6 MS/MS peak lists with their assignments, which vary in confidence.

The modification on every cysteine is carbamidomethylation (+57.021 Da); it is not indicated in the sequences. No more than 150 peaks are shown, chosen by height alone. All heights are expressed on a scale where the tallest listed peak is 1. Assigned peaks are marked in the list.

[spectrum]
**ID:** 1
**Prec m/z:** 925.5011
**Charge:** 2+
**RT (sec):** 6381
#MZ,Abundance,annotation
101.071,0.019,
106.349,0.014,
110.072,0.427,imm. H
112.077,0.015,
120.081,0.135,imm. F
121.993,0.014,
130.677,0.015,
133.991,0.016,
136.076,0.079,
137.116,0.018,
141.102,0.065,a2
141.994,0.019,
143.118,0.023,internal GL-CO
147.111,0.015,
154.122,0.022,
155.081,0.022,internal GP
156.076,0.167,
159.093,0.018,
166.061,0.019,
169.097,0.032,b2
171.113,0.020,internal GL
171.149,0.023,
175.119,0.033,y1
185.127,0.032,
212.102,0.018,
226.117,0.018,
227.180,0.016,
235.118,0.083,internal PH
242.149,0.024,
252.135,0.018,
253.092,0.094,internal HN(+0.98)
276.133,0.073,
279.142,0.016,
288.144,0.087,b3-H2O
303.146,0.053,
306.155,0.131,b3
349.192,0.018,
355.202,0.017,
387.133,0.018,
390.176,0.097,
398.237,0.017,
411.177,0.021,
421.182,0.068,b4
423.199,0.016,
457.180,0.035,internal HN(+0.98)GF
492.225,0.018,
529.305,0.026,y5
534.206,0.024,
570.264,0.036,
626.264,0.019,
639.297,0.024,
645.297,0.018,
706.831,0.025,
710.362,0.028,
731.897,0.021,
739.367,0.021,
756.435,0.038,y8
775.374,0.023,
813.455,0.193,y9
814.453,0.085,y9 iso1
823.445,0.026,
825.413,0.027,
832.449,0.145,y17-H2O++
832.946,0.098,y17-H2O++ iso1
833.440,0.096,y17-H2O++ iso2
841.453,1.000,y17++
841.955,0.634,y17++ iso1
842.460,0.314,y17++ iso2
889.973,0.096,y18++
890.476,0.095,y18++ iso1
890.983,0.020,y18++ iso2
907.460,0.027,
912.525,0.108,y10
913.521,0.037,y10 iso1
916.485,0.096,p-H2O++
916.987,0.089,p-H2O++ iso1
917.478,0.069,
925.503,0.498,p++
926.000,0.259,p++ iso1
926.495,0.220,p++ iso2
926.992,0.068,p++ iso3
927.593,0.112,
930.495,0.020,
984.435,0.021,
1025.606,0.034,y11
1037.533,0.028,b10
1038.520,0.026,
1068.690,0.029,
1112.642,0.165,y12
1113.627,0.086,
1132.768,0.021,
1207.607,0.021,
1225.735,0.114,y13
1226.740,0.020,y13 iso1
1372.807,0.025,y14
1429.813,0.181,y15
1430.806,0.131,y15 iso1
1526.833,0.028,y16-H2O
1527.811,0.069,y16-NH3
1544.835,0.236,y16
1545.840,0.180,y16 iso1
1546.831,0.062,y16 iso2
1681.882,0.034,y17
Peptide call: APHN(+0.98)GFLSLVGGGLGPVTR
Estimated confidence: 99%
Calculated mass: 1848.9846 Da; Mass error: +1.6 ppm; Organism: Homo sapiens; Stretches of unproven order: G12-L14, G15-T18

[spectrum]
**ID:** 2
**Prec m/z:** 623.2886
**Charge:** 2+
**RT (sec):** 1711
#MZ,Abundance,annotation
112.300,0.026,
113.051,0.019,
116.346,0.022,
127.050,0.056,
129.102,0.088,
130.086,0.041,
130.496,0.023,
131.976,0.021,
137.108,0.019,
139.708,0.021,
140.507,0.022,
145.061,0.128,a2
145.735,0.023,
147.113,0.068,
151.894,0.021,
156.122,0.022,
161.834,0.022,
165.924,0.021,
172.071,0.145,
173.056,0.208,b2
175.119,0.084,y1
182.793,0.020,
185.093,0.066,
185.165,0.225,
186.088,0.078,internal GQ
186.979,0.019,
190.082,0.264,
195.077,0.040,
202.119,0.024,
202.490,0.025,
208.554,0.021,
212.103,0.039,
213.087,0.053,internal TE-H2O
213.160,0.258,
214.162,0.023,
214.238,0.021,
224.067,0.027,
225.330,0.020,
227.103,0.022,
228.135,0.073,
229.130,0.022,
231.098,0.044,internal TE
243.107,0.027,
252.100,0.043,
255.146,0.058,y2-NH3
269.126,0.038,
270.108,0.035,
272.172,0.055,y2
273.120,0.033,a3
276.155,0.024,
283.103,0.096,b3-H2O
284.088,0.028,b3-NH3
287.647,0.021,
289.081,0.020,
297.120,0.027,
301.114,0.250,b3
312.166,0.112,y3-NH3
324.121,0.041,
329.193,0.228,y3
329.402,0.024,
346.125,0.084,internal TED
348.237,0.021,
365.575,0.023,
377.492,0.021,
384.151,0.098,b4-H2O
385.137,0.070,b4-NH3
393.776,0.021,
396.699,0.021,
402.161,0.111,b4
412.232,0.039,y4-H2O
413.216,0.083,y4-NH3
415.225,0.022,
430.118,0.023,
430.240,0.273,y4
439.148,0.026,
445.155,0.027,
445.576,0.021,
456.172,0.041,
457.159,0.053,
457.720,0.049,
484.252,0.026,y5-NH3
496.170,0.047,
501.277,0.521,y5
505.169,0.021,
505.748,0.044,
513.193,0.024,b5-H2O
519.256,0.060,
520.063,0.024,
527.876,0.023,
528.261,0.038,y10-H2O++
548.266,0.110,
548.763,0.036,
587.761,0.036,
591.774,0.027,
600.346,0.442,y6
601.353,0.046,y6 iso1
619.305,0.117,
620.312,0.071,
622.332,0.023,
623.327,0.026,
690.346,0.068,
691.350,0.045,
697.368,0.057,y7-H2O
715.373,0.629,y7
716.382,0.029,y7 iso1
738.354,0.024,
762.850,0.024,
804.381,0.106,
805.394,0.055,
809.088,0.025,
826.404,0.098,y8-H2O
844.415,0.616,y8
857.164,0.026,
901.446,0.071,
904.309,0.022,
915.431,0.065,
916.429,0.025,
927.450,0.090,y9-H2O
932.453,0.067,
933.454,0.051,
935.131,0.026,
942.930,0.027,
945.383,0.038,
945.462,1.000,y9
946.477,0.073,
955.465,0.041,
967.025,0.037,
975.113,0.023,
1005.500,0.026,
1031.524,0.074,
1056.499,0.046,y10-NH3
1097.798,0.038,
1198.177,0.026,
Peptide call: N(+0.98)GQTEDVATGPR
Estimated confidence: 95%
Calculated mass: 1244.5633 Da; Mass error: -0.5 ppm; Organism: Homo sapiens; Stretches of unproven order: N1-G2

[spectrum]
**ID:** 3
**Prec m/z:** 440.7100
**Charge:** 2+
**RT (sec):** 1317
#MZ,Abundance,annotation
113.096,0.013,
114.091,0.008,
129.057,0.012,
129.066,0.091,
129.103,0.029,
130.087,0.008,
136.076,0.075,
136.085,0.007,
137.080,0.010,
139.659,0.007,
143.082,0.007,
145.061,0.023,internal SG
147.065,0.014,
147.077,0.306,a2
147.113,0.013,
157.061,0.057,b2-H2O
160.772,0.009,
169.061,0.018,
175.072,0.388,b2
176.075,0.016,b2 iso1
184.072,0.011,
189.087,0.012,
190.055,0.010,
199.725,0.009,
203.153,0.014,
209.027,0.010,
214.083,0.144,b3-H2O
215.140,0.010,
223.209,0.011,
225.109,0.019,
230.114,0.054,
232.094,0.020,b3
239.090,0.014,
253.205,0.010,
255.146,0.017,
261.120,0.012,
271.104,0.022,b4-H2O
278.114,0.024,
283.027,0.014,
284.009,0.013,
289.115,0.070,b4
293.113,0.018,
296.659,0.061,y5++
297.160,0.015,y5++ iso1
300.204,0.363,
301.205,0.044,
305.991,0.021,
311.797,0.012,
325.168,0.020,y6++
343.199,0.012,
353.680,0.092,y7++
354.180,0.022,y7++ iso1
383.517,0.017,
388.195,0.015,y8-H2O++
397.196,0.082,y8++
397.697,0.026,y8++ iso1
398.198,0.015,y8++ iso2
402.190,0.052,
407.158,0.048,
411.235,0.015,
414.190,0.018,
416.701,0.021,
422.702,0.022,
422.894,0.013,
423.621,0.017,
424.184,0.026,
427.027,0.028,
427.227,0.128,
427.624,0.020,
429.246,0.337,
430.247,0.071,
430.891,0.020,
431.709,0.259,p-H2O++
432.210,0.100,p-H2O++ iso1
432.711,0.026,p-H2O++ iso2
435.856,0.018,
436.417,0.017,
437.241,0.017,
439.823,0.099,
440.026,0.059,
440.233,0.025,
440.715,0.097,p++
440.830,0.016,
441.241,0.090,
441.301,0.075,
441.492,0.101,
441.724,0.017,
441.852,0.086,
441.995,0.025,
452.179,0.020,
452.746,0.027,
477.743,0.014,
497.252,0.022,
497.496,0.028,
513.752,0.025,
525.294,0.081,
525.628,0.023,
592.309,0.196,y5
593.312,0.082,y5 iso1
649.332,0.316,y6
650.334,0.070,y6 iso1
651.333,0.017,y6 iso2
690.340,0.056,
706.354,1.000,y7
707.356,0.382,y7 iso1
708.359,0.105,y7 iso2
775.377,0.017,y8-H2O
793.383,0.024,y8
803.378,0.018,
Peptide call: SSGGGM(+15.99)RGR
Estimated confidence: 55%

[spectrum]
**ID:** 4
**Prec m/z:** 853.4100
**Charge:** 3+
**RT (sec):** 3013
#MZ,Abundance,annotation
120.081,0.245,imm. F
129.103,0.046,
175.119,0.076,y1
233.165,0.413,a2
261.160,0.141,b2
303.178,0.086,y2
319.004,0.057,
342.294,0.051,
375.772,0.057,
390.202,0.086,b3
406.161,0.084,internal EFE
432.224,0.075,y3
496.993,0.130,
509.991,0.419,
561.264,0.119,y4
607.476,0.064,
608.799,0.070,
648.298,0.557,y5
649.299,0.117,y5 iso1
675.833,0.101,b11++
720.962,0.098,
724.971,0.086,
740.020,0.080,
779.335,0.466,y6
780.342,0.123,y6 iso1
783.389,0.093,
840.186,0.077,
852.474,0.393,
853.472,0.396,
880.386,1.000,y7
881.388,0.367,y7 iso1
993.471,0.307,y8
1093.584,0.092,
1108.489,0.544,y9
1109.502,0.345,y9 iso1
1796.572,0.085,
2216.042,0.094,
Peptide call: FLEANKIEFEEVDITMSEEQR at M+1
Estimated confidence: 90%
Calculated mass: 2556.2054 Da; Organism: Homo sapiens; Stretches of unproven order: F1-L2, A4-E11

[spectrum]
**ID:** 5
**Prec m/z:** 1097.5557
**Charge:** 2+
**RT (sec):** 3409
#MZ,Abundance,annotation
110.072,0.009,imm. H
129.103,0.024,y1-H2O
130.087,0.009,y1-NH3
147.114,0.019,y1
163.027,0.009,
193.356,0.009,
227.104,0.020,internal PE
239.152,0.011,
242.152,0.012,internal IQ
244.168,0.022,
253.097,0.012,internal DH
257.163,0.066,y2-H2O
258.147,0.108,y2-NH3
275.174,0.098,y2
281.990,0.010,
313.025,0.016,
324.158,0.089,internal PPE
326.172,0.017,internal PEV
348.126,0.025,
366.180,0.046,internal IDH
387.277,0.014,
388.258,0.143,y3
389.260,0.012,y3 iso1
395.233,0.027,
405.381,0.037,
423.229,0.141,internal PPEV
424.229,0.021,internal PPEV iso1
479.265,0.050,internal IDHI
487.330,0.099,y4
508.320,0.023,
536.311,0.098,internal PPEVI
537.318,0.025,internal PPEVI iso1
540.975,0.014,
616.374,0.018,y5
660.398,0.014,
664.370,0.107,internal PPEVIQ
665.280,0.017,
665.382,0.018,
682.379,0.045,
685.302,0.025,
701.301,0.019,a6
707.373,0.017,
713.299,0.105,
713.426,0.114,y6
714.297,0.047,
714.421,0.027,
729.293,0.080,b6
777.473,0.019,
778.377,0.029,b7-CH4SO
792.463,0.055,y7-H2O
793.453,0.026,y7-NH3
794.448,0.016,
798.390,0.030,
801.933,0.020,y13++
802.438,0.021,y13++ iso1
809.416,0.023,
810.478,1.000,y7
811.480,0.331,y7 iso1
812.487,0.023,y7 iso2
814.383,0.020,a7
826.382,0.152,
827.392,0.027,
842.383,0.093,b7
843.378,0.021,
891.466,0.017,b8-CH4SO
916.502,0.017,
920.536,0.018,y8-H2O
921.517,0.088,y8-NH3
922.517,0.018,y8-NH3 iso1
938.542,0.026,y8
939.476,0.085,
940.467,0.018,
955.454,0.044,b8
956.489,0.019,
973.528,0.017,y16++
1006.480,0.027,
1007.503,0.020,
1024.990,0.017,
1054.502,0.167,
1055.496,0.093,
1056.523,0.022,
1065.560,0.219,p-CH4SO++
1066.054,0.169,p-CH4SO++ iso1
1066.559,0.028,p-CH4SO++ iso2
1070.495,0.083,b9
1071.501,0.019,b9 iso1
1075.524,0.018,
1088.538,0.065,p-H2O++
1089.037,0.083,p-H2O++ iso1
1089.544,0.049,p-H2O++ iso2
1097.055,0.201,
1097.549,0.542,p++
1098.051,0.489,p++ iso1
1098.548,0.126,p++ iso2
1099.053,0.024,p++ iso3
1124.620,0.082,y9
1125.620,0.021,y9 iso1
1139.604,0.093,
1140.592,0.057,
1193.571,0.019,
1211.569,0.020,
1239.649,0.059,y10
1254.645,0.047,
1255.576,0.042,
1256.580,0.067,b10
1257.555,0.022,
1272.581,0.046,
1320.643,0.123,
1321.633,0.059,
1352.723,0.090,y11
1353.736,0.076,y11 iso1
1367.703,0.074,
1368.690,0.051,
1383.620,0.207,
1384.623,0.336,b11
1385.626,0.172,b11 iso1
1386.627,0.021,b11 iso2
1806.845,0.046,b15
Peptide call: TM(+15.99)DIDHILDWQPPEVIQK
Estimated confidence: 99%
Calculated mass: 2193.0776 Da; Mass error: +8.8 ppm; Organism: Homo sapiens; Stretches of unproven order: T1-M2, D3-D5

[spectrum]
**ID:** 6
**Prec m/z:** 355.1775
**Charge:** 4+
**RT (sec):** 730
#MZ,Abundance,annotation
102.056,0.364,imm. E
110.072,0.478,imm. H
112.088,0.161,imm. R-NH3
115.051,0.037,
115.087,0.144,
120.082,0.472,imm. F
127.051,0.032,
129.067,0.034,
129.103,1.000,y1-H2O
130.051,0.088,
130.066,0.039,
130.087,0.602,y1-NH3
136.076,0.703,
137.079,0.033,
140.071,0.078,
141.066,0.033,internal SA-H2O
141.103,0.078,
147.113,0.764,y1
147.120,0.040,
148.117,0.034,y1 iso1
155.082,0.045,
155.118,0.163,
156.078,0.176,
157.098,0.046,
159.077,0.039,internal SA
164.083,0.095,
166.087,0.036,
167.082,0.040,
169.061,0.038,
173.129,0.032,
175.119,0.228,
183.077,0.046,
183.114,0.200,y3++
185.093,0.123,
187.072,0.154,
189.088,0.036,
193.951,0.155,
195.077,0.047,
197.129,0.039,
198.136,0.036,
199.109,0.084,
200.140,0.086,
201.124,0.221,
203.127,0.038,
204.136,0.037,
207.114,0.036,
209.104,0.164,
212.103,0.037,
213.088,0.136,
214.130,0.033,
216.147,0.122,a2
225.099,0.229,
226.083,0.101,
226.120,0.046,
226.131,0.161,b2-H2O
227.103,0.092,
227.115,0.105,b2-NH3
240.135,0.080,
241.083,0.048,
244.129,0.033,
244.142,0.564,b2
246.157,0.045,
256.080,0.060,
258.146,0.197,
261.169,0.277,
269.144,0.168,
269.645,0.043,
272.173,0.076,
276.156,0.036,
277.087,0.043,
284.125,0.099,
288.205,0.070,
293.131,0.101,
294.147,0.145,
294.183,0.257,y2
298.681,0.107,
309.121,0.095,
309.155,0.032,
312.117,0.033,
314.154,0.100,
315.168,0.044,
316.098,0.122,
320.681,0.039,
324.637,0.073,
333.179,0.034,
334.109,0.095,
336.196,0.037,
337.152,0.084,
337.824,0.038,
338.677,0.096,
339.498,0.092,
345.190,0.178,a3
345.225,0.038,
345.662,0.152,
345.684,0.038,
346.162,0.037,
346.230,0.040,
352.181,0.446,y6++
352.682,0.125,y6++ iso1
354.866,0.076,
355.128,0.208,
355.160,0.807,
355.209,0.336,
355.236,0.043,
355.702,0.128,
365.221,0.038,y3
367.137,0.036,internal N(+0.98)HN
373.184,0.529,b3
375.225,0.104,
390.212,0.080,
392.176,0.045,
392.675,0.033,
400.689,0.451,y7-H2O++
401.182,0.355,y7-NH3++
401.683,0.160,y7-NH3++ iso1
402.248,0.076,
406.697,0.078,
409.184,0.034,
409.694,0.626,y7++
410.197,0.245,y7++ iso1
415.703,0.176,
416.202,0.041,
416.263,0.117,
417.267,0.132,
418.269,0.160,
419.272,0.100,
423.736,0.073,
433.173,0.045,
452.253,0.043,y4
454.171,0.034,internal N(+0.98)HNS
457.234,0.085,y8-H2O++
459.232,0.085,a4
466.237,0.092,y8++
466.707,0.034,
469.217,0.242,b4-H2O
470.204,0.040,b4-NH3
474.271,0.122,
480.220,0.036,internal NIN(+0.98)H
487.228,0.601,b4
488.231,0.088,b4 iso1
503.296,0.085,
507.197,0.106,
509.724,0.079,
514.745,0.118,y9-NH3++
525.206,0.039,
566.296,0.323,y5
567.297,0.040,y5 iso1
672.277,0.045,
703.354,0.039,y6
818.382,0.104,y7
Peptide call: RSENIN(+0.98)HNSAFK
Estimated confidence: 99%
Calculated mass: 1416.6746 Da; Mass error: +4.4 ppm; Organism: Homo sapiens; Stretches of unproven order: R1-S2

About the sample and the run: Sample from Homo sapiens. Digested with trypsin. Fragmentation was done with HCD.